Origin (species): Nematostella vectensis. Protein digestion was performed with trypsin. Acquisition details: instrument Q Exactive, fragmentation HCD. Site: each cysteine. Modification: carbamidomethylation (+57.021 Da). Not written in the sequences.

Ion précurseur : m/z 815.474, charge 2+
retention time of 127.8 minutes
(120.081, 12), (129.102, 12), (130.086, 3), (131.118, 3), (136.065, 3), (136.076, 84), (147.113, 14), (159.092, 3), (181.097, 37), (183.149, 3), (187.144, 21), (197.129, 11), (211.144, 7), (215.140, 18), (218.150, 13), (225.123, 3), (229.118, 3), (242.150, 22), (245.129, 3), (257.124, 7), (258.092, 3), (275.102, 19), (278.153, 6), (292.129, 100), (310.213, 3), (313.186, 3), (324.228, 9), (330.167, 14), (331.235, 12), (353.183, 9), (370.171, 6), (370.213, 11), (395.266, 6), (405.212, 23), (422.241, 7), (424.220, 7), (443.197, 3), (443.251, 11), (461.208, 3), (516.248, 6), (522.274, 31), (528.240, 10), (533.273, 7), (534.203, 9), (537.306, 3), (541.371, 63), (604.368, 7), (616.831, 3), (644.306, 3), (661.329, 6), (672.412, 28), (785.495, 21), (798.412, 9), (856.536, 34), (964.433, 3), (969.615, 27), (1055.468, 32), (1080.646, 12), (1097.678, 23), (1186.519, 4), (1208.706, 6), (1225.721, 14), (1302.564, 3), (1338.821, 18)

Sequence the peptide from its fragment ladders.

At charge 2+, a precursor m/z of 815.474 gives a neutral mass of 1628.933 Da.

y series from the C-terminal end, starting value H2O + H+ (19.018):
y1 147.113: +128.095 = K
y2 218.150: +71.037 = A
y3 331.235: +113.085 = L/I
y5 541.371: +210.136 = a mass that would fit L/I + P
y6 672.412: +131.041 = M
y7 785.495: +113.083 = L/I
y8 856.536: +71.041 = A
y9 969.615: +113.079 = L/I
y10 1097.678: +128.063 = Q
y11 1225.721: +128.043 = Q
y12 1338.821: +113.100 = L/I
Between the last y ion and the whole peptide (MH+): 291.12 = a mass that would fit Q + Y

b ladder from the N-terminus, baseline proton = 1.007:
b2 292.129: +291.122 = a mass that would fit Q + Y
b3 405.212: +113.083 = L/I
b4 533.273: +128.061 = Q
b5 661.329: +128.056 = Q

Together the steps give {291.122}LQQLALM{210.136}LAK, with each open stretch written as its mass. Each L may be isoleucine.

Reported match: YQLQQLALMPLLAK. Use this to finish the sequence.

291.122: YQ, 291.122 by calculation
210.136: PL, 210.137 by calculation
Peptide mass: 1628.932 Da (calculated).

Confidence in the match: 0.99
Peaks accounted for: y1-H2O+ = 129.102; y1-NH3+ = 130.086; imm(Y) = 136.076; y1+ = 147.113; int. PL-CO = 183.149; int. PL = 211.144; y2+ = 218.150; int. QL = 242.150; int. QQ = 257.124; b2-NH3+ = 275.102; b2+ = 292.129; int. QLA = 313.186; int. PLL = 324.228; y3+ = 331.235; int. PLLA = 395.266; b3+ = 405.212; b4-NH3+ = 516.248; b4+ = 533.273; y5+ = 541.371; b5-NH3+ = 644.306; b5+ = 661.329; y6+ = 672.412; y7+ = 785.495; y8+ = 856.536; y9+ = 969.615; y10-NH3+ = 1080.646; y10+ = 1097.678; y11-NH3+ = 1208.706; y11+ = 1225.721; y12+ = 1338.821